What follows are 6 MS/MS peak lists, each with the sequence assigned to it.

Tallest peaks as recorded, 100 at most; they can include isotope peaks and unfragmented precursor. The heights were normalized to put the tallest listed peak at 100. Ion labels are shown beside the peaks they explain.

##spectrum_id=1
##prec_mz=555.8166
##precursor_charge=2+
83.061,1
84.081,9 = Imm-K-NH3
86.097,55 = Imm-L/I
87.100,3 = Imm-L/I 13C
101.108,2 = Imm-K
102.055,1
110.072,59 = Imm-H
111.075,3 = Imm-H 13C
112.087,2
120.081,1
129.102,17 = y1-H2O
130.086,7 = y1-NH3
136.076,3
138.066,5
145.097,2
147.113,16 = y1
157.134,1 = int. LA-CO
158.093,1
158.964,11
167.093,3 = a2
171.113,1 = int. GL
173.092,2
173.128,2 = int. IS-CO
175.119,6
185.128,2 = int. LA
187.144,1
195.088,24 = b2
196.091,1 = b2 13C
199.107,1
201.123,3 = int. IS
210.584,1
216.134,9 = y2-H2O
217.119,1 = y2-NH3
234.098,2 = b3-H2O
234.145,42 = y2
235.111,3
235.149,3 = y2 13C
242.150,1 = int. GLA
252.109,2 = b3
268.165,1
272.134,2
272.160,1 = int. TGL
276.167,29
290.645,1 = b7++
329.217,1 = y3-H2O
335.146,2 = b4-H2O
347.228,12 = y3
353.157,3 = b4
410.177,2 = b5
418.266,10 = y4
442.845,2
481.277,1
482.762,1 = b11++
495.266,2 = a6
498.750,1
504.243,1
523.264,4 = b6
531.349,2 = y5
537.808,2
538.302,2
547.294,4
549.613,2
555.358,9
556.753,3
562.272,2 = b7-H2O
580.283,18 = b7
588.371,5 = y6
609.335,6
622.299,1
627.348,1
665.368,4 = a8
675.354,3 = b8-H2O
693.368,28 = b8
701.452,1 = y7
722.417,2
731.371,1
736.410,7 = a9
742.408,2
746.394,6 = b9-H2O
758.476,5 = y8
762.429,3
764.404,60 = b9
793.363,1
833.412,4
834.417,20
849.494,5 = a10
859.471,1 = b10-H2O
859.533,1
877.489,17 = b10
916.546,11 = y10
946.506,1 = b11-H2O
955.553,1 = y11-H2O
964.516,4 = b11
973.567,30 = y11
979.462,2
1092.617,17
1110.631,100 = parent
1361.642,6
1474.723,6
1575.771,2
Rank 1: HGGTGLGLAISK
P(correct): 99%
Mass error: -0.6 ppm | Intensity explained: 78% | Protein match: histidine kinase (NVIE_026350, A0A060HK76) | Location: 738-749 | Protein's organism: Nitrososphaera viennensis

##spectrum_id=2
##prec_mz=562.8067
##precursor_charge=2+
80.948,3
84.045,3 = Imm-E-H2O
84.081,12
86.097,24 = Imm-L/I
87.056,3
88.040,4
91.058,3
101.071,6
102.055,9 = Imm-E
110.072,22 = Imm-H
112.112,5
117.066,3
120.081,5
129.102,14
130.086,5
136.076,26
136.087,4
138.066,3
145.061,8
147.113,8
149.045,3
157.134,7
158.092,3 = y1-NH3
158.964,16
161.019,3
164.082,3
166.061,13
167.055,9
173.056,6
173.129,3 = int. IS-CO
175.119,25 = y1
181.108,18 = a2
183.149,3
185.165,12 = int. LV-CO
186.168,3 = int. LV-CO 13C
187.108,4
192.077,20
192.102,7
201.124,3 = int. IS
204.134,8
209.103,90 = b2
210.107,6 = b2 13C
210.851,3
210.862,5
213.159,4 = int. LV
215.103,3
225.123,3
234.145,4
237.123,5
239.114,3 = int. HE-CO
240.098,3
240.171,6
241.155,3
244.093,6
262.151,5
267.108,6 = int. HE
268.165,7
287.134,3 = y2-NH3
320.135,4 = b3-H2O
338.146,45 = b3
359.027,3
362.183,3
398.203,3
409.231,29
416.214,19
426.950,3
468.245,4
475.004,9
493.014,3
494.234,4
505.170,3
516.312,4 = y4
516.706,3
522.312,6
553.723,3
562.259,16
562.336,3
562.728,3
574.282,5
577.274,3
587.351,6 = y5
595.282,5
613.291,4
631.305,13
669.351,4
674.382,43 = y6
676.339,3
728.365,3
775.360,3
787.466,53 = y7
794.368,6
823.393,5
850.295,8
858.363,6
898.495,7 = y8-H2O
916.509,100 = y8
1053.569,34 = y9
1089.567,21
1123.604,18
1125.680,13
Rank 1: AHEISALVER
P(correct): 99%
Mass error: +0.2 ppm | Intensity explained: 51% | Protein match: Cation diffusion facilitator family transporter (NVIE_012300, A0A060HIW8) | Location: 266-275 | Protein's organism: Nitrososphaera viennensis

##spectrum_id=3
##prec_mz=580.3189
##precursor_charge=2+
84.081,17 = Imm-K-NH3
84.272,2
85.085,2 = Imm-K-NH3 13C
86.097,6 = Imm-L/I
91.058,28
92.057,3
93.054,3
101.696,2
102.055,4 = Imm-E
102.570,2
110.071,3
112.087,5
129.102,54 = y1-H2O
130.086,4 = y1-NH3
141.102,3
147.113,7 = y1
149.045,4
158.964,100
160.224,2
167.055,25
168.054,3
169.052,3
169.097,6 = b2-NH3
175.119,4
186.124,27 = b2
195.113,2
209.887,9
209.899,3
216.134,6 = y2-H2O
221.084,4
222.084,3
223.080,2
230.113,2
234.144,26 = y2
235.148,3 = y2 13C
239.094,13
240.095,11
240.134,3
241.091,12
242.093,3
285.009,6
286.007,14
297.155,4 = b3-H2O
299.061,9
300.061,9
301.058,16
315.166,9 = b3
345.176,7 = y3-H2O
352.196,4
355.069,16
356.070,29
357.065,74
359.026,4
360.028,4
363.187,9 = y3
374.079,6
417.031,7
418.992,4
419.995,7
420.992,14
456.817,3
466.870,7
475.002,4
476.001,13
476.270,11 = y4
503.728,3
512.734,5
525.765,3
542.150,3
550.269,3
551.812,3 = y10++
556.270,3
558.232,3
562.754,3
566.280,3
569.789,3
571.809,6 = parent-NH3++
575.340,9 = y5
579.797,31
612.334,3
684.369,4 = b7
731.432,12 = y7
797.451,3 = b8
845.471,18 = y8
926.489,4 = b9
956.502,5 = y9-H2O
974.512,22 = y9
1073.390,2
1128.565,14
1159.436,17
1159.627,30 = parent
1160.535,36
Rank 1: GKENGVVIESK
P(correct): 99%
Mass error: -1.0 ppm | Intensity explained: 33% | Protein match: Nucleotide-binding protein related to universal stress protein UspA (NVIE_019870, A0A060HL67) | Location: 80-90 | Protein's organism: Nitrososphaera viennensis

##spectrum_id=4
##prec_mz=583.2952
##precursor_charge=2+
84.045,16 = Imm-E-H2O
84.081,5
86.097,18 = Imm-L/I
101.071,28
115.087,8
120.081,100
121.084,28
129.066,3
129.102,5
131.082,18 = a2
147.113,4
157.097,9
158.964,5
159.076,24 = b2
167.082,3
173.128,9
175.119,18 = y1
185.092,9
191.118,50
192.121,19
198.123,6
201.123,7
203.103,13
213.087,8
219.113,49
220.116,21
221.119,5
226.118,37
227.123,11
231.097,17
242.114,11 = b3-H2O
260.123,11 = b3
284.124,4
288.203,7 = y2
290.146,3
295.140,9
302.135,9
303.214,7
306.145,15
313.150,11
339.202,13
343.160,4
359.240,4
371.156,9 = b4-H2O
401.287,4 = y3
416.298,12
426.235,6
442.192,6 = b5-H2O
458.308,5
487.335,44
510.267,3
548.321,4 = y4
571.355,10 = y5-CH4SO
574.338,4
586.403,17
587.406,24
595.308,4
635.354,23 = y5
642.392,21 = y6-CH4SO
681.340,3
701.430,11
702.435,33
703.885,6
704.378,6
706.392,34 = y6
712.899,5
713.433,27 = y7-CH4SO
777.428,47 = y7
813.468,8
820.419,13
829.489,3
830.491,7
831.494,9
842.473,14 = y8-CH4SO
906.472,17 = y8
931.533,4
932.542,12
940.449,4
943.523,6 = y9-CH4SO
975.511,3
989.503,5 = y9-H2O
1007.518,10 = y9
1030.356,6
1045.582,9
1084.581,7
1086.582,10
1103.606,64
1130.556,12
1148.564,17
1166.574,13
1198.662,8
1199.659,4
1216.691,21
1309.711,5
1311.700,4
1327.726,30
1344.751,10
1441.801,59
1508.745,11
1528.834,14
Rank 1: SATEAASM(+15.99)ILR
P(correct): 99%
Mass error: -4.3 ppm | Intensity explained: 25%

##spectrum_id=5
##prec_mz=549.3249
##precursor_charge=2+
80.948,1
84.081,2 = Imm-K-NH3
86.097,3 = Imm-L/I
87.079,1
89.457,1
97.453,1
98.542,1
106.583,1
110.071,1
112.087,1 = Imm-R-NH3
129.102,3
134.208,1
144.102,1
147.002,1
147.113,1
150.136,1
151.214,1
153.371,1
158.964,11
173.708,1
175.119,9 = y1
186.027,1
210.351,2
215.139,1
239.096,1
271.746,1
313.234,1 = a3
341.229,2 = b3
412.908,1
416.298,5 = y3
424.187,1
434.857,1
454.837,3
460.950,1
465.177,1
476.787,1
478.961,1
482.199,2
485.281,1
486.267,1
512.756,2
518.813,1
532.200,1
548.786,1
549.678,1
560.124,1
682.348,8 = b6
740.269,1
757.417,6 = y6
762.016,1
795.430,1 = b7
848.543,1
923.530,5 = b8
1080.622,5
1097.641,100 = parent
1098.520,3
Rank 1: LARPEDLKR
P(correct): 99%
Mass error: -0.0 ppm | Intensity explained: 70% | Protein match: Uncharacterized protein (NVIE_004270, A0A060HN22) | Location: 258-266 | Protein's organism: Nitrososphaera viennensis

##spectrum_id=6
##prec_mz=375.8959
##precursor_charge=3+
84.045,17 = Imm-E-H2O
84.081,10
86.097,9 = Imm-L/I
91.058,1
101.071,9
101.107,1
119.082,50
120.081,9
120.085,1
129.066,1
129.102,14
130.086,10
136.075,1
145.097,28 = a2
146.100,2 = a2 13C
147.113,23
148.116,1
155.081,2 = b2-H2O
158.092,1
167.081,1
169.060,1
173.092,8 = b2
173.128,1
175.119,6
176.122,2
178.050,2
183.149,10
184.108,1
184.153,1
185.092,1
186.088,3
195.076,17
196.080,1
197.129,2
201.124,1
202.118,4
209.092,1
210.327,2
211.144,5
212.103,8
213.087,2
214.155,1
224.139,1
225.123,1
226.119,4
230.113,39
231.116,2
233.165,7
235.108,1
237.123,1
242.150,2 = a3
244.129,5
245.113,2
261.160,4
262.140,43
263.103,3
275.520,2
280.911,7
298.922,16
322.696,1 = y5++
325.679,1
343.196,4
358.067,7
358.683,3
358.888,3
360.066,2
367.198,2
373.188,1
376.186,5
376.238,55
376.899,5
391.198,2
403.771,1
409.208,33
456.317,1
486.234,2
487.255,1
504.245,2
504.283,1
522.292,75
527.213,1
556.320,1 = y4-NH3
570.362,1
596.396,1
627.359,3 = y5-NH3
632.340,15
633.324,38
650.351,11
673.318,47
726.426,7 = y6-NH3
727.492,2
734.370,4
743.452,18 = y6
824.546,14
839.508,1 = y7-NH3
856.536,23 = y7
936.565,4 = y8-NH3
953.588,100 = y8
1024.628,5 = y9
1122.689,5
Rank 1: TAPIVALRRE
P(correct): 99%
Mass error: -0.6 ppm | Intensity explained: 25% | Protein match: ABC efflux transporter, FtsX-domain permease protein (NVIE_028560, A0A060HPR4) | Location: 407-416 | Protein's organism: Nitrososphaera viennensis

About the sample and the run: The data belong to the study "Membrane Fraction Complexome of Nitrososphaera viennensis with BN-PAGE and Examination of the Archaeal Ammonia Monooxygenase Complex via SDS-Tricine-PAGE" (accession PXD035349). Species sampled: Nitrososphaera viennensis EN76. The peptides result from digestion with trypsin. Recorded on Q Exactive HF. Fragment peaks have been charge-reduced to 1+ wherever their charge could be determined.